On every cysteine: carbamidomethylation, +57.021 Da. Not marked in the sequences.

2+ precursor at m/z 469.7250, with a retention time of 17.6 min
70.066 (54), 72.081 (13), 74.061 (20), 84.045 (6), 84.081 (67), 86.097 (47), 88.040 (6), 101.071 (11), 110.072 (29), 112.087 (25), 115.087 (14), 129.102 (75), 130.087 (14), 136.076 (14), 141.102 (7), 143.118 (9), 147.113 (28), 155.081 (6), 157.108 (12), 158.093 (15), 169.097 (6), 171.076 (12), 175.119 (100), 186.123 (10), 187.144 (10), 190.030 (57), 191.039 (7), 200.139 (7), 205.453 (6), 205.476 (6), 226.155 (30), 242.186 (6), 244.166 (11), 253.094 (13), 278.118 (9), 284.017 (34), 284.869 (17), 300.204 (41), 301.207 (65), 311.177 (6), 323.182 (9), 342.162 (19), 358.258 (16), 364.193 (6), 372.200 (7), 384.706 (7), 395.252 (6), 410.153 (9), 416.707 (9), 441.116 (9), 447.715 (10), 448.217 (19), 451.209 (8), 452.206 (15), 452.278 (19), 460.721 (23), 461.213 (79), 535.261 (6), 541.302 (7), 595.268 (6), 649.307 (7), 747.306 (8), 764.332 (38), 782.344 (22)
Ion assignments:
m/z 175.119: y1
m/z 782.344: y6
m/z 372.200: b3
m/z 535.261: b4
m/z 649.307: b5
m/z 764.332: b6
m/z 157.108: y1-H2O
m/z 158.093: y1-NH3
m/z 747.306: b6-NH3
m/z 460.721: parent-H2O^2
m/z 461.213: parent-NH3^2
m/z 74.061: imm. T
m/z 88.040: imm. D
m/z 112.087: imm. R-NH3
m/z 136.076: imm. Y
Rank 1: RTNYNDR
Estimated probability: 98%
Monoisotopic mass: 937.4366 Da; Error: -1.2 ppm; Intensity explained: 30%; Bond coverage: 5 of 6; Protein match: Large ribosomal subunit protein eL8 (RPL7A, P62424); Position in protein: 223-229; Organism: Homo sapiens; Order not shown by the fragments: T2-N3

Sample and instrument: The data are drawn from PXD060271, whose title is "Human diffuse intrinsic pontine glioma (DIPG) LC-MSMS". Origin (species): Homo sapiens. Cleavage enzyme: trypsin. For these measurements the instrument was Q Exactive HF and fragmentation was done by HCD.